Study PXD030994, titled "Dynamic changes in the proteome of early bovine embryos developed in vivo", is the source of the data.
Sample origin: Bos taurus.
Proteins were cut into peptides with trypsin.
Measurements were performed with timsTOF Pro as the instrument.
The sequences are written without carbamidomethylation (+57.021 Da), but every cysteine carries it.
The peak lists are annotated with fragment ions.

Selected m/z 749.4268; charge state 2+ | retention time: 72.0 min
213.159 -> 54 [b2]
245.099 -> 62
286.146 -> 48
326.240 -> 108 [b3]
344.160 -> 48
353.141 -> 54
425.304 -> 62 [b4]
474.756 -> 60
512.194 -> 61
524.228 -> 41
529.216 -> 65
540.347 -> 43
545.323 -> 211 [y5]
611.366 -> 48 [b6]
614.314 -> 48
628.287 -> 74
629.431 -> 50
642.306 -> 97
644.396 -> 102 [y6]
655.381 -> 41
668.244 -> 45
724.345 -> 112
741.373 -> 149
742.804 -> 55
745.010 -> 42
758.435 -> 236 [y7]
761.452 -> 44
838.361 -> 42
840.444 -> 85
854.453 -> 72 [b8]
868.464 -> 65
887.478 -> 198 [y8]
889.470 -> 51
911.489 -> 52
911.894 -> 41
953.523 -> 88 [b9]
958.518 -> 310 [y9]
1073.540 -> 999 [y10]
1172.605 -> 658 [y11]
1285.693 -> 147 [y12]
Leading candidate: VIIVDAENVLVADK
Match confidence: 99%
PTMs: none
Share of listed intensity explained: 68%
From protein: Divergent protein kinase domain 2A (DIPK2A, E1BNC4)
Protein positions: 302-315
Residues the ladder does not order: V1-I2, L10-K14